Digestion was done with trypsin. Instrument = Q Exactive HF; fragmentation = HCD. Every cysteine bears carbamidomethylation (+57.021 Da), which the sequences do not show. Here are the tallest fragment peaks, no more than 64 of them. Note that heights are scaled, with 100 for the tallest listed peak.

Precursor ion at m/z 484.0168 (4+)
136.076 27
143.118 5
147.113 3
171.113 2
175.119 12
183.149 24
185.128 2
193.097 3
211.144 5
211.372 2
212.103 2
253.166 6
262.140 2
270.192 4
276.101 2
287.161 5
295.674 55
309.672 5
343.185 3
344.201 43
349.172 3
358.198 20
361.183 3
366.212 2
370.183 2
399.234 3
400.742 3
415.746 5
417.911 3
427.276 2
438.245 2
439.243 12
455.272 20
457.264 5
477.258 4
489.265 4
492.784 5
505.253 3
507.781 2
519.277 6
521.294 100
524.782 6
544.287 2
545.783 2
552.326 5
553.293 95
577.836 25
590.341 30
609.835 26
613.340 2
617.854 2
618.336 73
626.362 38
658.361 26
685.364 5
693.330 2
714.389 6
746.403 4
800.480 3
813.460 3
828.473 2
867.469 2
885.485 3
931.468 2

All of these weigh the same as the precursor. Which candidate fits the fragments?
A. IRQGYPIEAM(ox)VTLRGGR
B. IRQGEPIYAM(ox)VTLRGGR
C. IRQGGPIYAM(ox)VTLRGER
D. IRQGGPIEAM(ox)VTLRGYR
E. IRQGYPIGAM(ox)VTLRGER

The answer is E, IRQGYPIGAM(ox)VTLRGER. Matched b and y ions: 11 for A, 3 for B, 9 for C, 3 for D and 16 for E.

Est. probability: 0.99
Marked peaks:
136.076,imm Y
143.118,int IG-CO
171.113,int IG
175.119,y1
183.149,int PI-CO
211.144,int PI
253.166,b2-NH3
270.192,b2
276.101,int GAM(ox)
309.672,b5++
358.198,b6++
361.183,y3
366.212,y6++
415.746,y7++
427.276,a4
438.245,b4-NH3
439.243,y12+++
455.272,b4
457.264,y8-CH4SO++
489.265,y8++
492.784,y9-CH4SO++
505.253,int RQGY
521.294,y10-CH4SO++
524.782,y9++
544.287,y10-H2O++
553.293,y10++
577.836,y11-CH4SO++
590.341,a5
609.835,y11++
613.340,y5-NH3
618.336,b5
626.362,y12-CH4SO++
658.361,y12++
714.389,y6-NH3
800.480,a7
813.460,y7-NH3
828.473,b7